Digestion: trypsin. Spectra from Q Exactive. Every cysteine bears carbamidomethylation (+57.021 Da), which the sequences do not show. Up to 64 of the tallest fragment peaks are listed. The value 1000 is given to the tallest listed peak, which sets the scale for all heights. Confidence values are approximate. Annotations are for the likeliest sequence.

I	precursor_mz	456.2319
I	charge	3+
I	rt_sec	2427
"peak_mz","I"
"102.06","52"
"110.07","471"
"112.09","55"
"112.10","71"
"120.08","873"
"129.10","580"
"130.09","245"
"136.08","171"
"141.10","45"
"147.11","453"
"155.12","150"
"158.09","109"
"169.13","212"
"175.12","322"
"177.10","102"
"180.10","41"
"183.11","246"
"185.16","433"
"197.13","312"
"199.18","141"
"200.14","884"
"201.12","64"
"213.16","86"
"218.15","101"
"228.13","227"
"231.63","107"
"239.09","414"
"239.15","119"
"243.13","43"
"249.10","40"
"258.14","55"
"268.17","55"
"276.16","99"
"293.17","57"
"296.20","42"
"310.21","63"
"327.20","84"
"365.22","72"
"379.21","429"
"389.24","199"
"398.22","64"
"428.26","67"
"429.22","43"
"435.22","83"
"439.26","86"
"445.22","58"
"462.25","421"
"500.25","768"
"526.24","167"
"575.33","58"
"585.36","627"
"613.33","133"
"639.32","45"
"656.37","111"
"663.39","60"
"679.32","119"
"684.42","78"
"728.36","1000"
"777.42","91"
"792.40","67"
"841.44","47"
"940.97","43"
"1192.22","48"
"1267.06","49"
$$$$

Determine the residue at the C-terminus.
R (arginine).

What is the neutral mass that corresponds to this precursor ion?
Mass (neutral) 1365.674 Da, computed as (m/z − 1.00728) × 3.

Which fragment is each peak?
{"y1": 175.12, "y3": 379.21, "y4": 526.24, "y5": 639.32, "b4": 500.25, "b5": 613.33, "b6": 728.36, "b7": 841.44, "y1-NH3": 158.09, "y4-CH4SO": 462.25, "y5-CH4SO": 575.33, "b2-NH3": 239.15, "imm. E": 102.06, "imm. R-NH3": 112.09, "imm. F": 120.08}

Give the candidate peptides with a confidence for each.
VREDLDLM[Oxidation]GFR
Confidence in the match: high
Looks chimeric with: NLVPVLEK, charge 2, m/z 456.28; its peaks: y1 147.11, b2 228.13, y2 276.16, b3 327.20, y3 389.24, y5 585.36, y6 684.42